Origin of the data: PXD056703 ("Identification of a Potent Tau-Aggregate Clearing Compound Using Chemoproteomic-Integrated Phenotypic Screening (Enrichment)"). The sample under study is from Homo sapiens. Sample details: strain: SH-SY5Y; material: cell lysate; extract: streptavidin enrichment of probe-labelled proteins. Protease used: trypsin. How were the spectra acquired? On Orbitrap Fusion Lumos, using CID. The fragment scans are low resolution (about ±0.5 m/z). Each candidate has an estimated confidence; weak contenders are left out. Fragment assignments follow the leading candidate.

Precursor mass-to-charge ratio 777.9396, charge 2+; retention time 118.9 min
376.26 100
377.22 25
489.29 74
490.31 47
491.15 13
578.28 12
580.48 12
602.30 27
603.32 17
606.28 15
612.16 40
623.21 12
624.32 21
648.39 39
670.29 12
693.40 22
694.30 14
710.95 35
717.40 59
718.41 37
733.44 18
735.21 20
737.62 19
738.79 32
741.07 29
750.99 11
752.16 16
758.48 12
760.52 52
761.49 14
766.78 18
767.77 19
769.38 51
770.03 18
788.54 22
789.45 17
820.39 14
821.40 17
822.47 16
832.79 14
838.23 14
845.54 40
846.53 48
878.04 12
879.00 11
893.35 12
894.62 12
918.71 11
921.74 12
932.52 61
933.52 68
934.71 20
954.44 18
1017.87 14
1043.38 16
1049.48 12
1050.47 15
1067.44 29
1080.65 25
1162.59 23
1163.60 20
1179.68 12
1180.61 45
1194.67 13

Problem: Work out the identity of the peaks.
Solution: y1 (376.26); y2 (489.29); y3 (602.30); y4 (717.40); y5 (788.54); y6 (845.54); y7 (932.52); b5 (623.21); b11 (1179.68); b5-NH3 (606.28); b8-H2O (820.39); b8-NH3 (821.40); b10-NH3 (1049.48); b11-NH3 (1162.59); p-H2O++ (769.38); y1 iso1 (377.22); b11-NH3 iso1 (1163.60)

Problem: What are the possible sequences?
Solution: LFTNFSGADLLK[TMT6plex]
Assignment confidence: confident, 99%
Alternatives: none found

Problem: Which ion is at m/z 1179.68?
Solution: The annotation at m/z 1179.68 is b11, which stands for the first 11 residues (LFTNFSGADLL), charge 1+.

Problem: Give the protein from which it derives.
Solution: Alpha-globin transcription factor CP2 (TFCP2, Q12800), residues 348 to 359.